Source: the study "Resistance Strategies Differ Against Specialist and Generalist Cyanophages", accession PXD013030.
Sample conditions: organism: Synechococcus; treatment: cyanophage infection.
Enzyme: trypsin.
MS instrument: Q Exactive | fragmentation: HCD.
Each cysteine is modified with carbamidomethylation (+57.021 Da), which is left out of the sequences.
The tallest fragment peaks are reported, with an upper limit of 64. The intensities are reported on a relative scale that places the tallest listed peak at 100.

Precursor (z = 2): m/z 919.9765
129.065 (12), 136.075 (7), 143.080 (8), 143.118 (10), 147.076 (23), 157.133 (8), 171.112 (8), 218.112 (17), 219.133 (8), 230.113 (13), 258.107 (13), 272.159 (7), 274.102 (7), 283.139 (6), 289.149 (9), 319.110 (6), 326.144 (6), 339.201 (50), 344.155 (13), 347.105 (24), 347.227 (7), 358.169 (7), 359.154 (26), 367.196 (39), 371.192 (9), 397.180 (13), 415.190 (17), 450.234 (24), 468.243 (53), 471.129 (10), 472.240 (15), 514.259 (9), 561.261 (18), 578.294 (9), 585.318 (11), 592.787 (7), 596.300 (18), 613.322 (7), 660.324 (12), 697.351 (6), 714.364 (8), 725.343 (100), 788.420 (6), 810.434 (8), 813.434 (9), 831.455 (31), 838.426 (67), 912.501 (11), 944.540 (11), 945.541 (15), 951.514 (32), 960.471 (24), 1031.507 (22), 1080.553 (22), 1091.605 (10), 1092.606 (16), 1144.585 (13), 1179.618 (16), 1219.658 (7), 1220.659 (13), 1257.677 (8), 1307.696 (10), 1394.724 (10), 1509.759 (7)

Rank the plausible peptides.
(pyro)-QAAITQEILEVVGGSAAAGA 99%

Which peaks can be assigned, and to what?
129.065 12 y2-18
136.075 7 unknown
143.080 8 AA internal
143.118 10 unknown
147.076 23 y2
157.133 8 unknown
171.112 8 unknown
218.112 17 y3
219.133 8 unknown
230.113 13 TQ internal
258.107 13 QE internal
272.159 7 unknown
274.102 7 unknown
283.139 6 unknown
289.149 9 y4
319.110 6 unknown
326.144 6 unknown
339.201 50 a4
344.155 13 unknown
347.105 24 unknown
347.227 7 unknown
358.169 7 unknown
359.154 26 TQE internal
367.196 39 b4
371.192 9 QEI internal
397.180 13 unknown
415.190 17 unknown
450.234 24 b5-18
468.243 53 b5
471.129 10 unknown
472.240 15 ITQE internal
514.259 9 unknown
561.261 18 y8
578.294 9 b6-18
585.318 11 unknown
592.787 7 unknown
596.300 18 b6
613.322 7 unknown
660.324 12 y9
697.351 6 unknown
714.364 8 unknown
725.343 100 b7
788.420 6 unknown
810.434 8 unknown
813.434 9 unknown
831.455 31 unknown
838.426 67 b8
912.501 11 unknown
944.540 11 unknown
945.541 15 unknown
951.514 32 b9
960.471 24 unknown
1031.507 22 unknown
1080.553 22 b10
1091.605 10 unknown
1092.606 16 unknown
1144.585 13 unknown
1179.618 16 b11
1219.658 7 unknown
1220.659 13 unknown
1257.677 8 unknown
1307.696 10 unknown
1394.724 10 unknown
1509.759 7 unknown
Another precursor seems to contribute: YVSYALLAGDASVLQDR, 2+, precursor 920.97. Ions: b6 at 697.351; y7 at 788.420; b7 at 810.434; y9 at 960.471; y10 at 1031.507; y11 at 1144.585; y12 at 1257.677